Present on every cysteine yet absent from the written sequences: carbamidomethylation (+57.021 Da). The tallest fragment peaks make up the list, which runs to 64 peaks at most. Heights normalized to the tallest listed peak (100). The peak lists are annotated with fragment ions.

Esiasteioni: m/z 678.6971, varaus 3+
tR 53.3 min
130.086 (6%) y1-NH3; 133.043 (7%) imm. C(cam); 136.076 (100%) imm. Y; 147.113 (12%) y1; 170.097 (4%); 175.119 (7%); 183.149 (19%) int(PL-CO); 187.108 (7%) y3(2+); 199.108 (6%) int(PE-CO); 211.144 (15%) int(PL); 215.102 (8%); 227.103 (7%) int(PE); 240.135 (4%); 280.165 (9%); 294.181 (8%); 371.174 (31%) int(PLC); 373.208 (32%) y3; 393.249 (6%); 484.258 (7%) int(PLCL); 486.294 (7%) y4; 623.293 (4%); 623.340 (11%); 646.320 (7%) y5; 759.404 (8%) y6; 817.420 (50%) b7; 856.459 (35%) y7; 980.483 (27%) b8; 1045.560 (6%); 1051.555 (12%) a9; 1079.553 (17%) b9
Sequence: RPVTFTDYVVPLCLPEK, 99%
PTMs: only the fixed ones; Mass error: +1.9 ppm; Bond coverage: 9 of 16; Source protein: Coagulation factor VII (F7, F7ABW7)

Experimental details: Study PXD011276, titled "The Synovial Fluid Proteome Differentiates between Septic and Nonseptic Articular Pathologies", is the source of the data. Organism: Equus caballus. Sample details: material: synovial fluid; health: healthy; collection: post mortem, abattoir; extract: ProteoMiner low-abundance protein enrichment, on-bead tryptic digest. The peptides come from proteins digested with trypsin. The measurements were made on Q Exactive.